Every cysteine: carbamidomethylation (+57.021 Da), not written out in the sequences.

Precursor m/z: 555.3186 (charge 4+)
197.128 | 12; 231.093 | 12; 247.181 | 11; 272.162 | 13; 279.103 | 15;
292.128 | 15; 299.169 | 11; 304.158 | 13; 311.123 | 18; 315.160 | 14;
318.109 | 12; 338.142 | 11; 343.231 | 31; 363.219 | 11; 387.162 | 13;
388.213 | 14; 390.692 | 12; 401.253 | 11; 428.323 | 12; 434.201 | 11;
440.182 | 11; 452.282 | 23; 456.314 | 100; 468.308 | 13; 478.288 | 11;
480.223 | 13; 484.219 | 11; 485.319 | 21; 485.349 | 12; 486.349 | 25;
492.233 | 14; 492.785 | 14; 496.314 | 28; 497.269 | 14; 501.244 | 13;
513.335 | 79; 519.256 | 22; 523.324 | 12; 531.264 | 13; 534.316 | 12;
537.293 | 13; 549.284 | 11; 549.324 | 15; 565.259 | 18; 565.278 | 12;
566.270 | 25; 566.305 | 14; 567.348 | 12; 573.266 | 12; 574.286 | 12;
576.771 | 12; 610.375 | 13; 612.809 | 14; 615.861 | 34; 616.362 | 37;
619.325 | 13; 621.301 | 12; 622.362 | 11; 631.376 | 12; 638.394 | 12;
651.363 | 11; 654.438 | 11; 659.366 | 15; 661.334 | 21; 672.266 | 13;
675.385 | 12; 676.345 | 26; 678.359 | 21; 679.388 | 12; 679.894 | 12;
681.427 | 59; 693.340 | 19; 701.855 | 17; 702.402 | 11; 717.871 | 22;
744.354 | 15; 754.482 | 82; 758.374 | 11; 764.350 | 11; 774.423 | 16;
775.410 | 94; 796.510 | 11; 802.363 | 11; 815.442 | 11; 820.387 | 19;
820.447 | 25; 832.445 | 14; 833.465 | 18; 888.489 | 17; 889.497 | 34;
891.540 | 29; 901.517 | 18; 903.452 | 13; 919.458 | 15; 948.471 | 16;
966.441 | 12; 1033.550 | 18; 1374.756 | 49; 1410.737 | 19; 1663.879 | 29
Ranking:
  KTLLGPAYGSPIEHAQVLPVK	secure, 99%
Mods: none
Precursor error: -3.1 ppm
Backbone bonds with an ion: 11 of 20
Protein match: Cilia- and flagella-associated protein 251 (Cfap251, E9Q743)
Location: 982-1002
Neutral mass: 2217.245 Da
Order not fixed by the main ion series: K1-L3, P6-A7, I12-E13, A15-Q16, V17-K21
Peaks accounted for: 292.13 is internal AYG, 299.17 is internal AQV, 343.23 is b3+, 428.32 is a4+, 456.31 is b4+, 496.31 is b5-NH3+, 513.34 is b5+, 567.35 is y10++, 573.27 is internal PAYGSP, 615.86 is y11++, 616.36 is y11++ M+1, 679.39 is y13-NH3++, 679.89 is y13-NH3++ M+1, 681.43 is b7+, 754.48 is y7+, 832.45 is b16++, 891.54 is y8+, 901.52 is b9+, 1374.76 is y13+, 1663.88 is b16+

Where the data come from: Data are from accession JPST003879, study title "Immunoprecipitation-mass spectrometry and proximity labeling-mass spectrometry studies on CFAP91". The sample was obtained from Mus musculus. Recorded for this sample: method: nanoLC-MS/MS, timsTOF Pro. Digested with trypsin.